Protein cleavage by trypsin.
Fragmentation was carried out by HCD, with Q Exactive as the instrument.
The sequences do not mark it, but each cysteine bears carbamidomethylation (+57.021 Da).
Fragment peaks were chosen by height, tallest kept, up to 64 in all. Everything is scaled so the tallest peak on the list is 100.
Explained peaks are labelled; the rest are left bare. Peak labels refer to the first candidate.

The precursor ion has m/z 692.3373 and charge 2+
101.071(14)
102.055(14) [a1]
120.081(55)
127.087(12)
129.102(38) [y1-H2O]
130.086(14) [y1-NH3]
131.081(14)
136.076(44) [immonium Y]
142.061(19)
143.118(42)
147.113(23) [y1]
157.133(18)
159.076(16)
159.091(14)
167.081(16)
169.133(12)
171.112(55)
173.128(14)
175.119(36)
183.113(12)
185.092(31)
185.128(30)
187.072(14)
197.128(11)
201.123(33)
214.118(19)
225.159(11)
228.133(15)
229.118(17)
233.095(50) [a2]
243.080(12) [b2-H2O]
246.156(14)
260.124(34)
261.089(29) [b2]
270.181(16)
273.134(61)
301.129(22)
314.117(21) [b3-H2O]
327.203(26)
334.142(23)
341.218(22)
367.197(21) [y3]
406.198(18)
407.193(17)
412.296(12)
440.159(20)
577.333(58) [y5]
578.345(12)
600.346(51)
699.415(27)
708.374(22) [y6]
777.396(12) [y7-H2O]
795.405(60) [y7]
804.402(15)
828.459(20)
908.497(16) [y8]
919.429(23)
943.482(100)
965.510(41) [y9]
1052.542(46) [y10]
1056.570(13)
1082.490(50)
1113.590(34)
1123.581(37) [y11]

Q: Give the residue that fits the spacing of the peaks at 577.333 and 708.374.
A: They sit 131.041 apart, and that matches methionine (M) (residue mass 131.040).

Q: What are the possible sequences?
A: EMASGLSMPIGYK
Estimated probability: 99%
Could also be: nothing close

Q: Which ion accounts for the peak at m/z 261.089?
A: The m/z 261.089 peak is b2, meaning the first 2 residues (EM), charge 1+.